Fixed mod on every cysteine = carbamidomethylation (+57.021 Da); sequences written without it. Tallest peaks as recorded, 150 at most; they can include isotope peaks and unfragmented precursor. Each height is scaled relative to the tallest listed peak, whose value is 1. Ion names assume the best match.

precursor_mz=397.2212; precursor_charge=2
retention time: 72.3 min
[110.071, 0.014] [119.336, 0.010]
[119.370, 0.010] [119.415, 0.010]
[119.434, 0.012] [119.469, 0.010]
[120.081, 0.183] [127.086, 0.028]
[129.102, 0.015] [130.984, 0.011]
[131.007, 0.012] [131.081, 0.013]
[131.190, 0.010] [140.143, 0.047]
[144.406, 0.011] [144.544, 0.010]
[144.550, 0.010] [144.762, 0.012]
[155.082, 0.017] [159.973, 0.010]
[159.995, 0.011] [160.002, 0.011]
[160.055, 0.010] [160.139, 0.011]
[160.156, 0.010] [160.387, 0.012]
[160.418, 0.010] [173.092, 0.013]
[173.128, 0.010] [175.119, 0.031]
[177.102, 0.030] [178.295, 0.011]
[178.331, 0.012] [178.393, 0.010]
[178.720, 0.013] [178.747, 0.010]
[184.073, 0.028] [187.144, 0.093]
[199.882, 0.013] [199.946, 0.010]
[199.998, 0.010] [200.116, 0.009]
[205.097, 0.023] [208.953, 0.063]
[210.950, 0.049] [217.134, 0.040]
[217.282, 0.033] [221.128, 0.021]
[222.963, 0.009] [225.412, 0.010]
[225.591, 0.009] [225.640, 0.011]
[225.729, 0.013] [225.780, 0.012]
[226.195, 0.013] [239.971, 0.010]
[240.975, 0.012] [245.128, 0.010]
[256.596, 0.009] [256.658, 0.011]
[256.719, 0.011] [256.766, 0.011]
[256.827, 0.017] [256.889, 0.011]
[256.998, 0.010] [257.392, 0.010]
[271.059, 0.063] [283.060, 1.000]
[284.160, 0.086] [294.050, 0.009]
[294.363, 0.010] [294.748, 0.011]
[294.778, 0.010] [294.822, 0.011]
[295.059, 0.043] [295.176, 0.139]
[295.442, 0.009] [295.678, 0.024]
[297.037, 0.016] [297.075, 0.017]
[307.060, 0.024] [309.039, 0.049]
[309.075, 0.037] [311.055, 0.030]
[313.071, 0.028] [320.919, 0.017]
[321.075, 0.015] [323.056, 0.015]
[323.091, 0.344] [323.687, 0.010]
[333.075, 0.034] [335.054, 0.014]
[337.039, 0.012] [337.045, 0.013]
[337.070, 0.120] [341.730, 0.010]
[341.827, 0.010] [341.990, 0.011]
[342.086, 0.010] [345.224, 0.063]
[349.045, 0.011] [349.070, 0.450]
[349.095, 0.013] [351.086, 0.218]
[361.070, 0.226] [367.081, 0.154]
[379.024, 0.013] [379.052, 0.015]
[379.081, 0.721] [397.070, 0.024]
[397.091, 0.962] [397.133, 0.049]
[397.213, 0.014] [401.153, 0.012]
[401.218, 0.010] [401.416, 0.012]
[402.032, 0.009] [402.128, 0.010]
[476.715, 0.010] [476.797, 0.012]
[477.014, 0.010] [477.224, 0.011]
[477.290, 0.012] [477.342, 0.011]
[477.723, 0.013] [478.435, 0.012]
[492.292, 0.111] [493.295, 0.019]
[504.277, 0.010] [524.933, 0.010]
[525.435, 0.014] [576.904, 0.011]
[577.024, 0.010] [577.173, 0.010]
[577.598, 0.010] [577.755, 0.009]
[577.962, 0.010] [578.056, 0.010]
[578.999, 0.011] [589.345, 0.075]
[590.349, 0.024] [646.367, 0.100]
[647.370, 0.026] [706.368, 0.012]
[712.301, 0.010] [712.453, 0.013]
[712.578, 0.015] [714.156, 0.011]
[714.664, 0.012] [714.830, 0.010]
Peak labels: {"120.081": "immonium F", "175.119": "y(1)", "177.102": "a(2)", "205.097": "b(2)", "295.176": "y(5)++", "295.678": "y(5)++ isotope", "323.687": "y(6)++", "345.224": "y(3)", "492.292": "y(4)", "493.295": "y(4) isotope", "589.345": "y(5)", "590.349": "y(5) isotope", "646.367": "y(6)", "647.370": "y(6) isotope"}
Ranked matches: {"FGPFGIR": "high"}
Elemental formula: C39H56N10O8 | Theoretical neutral mass: 792.4283 Da | Mass error: -0.5 ppm | Explained intensity: 12% | Cleavages seen: 5 of 6 | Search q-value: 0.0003 | Organism: Phaffia rhodozyma | Residues the ladder does not order: G5-I6

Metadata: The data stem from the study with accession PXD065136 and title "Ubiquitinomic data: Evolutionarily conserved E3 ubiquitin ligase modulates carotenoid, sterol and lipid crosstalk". The sample material stems from Phaffia rhodozyma. Sample conditions: strain: CBS 6938; material: cells; time: 12 h culture; extract: K-ε-GG ubiquitin remnant peptide enrichment. The proteins had been digested by trypsin. Peptides were fragmented with HCD and the spectra were recorded on Q Exactive HF-X.